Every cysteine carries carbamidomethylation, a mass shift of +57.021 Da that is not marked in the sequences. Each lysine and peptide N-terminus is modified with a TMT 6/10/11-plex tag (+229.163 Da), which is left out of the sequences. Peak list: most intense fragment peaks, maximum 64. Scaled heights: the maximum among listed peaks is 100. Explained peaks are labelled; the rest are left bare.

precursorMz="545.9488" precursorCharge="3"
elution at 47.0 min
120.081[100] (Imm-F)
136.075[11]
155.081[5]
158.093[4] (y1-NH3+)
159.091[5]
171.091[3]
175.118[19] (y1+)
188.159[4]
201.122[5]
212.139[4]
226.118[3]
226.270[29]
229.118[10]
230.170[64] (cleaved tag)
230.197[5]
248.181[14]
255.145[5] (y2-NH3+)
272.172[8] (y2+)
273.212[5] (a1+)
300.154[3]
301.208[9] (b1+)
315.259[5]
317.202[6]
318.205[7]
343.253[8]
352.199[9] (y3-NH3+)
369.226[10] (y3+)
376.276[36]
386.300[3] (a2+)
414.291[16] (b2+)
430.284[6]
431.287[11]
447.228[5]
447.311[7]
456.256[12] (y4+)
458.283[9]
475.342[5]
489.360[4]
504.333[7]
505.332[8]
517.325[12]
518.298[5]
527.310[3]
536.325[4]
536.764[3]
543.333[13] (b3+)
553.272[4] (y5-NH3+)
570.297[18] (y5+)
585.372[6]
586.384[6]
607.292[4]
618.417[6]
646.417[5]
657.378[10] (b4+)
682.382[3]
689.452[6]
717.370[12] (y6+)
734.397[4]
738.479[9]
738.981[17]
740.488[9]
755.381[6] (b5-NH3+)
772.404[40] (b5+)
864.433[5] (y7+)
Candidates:
* ALENDFFNSPPR: 99%
Mods: only the fixed ones; Chemical formula: C71[13C]4H111N18[15N]O22; Matched intensity: 53%; Cleavages seen: 11 of 11; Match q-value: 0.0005; Observed mass: 1634.825 Da

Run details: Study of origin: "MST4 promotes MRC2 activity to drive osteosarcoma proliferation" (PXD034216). The sample analysed here came from Homo sapiens. Sample details: strain: SaOS-2; material: osteosarcoma cells; tmt mix: MST4 overexpression and empty vector control, three replicates each. The proteins had been digested by trypsin. The instrument was Orbitrap Fusion, and the fragmentation method was HCD.